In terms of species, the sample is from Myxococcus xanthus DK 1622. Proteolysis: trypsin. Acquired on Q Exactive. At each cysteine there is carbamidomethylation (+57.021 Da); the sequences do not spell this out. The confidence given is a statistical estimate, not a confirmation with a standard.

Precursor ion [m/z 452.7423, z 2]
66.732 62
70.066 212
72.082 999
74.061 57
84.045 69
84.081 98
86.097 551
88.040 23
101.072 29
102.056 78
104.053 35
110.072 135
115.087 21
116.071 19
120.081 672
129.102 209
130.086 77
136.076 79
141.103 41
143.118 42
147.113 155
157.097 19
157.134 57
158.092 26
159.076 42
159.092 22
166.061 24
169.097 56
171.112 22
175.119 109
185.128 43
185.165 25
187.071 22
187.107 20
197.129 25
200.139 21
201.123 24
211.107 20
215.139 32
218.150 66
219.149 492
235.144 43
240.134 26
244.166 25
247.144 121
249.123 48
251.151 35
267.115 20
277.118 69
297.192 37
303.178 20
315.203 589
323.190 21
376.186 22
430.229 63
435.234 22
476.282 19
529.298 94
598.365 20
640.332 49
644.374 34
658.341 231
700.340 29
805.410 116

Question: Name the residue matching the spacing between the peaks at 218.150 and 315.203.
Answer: The separation is 97.053, consistent with proline (P) at residue mass 97.053.

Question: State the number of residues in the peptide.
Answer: The peptide is 8 residues long.

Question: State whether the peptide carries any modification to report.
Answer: None to report.

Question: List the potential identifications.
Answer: VFEVDPAK
Probability: 0.99
Other possibilities: -

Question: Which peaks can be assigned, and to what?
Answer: 72.082 -> imm. V, 120.081 -> imm. F, 315.203 -> y3, 219.149 -> a2, 658.341 -> y6, 70.066 -> imm. P, 129.102 -> y1-18, 147.113 -> y1, 247.144 -> b2, 805.410 -> y7, 84.081 -> imm. K-17, 529.298 -> y5, 102.056 -> imm. E, 130.086 -> y1-17, 277.118 -> internal-FE, 84.045 -> imm. E-18, 218.150 -> y2, 430.229 -> y4, 169.097 -> internal-PA, 640.332 -> y6-18, 249.123 -> internal-FE-28, 141.103 -> internal-PA-28, 297.192 -> y3-18, 201.123 -> y2-17, 88.040 -> imm. D, 376.186 -> b3, 200.139 -> y2-18

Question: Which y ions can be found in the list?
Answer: y1, y2, y3, y4, y5, y6 and y7.

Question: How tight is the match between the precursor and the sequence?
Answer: The calculated m/z is 452.7424, so the error is -0.2 ppm.